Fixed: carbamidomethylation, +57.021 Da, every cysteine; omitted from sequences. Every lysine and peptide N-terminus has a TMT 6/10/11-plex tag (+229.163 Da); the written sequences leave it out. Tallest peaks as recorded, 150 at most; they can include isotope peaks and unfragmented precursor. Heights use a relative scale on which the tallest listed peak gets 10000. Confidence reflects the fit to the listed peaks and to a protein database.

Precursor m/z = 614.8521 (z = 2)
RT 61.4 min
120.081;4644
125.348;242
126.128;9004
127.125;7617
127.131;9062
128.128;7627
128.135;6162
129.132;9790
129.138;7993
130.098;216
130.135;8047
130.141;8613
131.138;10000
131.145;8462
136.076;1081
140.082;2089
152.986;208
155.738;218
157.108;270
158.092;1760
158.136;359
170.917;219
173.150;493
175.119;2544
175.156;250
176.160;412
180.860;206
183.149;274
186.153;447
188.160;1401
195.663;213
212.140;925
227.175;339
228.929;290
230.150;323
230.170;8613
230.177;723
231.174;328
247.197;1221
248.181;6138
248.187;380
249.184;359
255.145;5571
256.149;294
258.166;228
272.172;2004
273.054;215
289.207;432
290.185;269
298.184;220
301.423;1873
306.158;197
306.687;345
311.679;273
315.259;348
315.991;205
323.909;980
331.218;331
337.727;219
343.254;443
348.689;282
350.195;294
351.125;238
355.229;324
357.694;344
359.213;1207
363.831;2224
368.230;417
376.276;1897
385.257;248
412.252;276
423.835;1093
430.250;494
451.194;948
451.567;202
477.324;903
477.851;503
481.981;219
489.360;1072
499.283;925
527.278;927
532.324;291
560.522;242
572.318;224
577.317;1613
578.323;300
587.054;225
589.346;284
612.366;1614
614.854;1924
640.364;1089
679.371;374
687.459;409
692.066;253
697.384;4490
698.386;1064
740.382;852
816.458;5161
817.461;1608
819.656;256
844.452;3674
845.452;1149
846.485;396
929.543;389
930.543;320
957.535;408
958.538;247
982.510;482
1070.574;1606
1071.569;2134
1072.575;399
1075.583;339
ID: H(ox)GSLGFLPR (good)
Error: -2.5 ppm | Share of listed intensity explained: 76% | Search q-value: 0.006 | Taxon: Mus musculus | Observed mass: 1227.690 Da | Stretches of unproven order: G2-S3
What each peak is: [(120.081, "imm. F"), (126.128, "reporter ion"), (127.125, "reporter ion"), (127.131, "reporter ion"), (128.128, "reporter ion"), (128.135, "reporter ion"), (129.132, "reporter ion"), (129.138, "reporter ion"), (130.135, "reporter ion"), (130.141, "reporter ion"), (131.138, "reporter ion"), (131.145, "reporter ion"), (157.108, "y1-H2O"), (158.092, "y1-NH3"), (175.119, "y1"), (230.170, "intact tag"), (231.174, "intact tag 13C"), (255.145, "y2-NH3"), (256.149, "y2-NH3 13C"), (272.172, "y2"), (311.679, "b4-H2O++"), (355.229, "a1"), (368.230, "y3-NH3"), (385.257, "y3"), (412.252, "a2"), (499.283, "a3"), (527.278, "b3"), (532.324, "y4"), (572.318, "y5-NH3"), (589.346, "y5"), (612.366, "a4"), (614.854, "p++"), (640.364, "b4"), (679.371, "b5-H2O"), (697.384, "b5"), (698.386, "b5 13C"), (816.458, "a6"), (817.461, "a6 13C"), (844.452, "b6"), (845.452, "b6 13C"), (846.485, "y8"), (929.543, "a7"), (930.543, "a7 13C"), (957.535, "b7"), (958.538, "b7 13C")]

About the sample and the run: Origin (species): Mus musculus. Digestion of the proteins employed trypsin. Instrument: Q Exactive HF (fragmentation by HCD).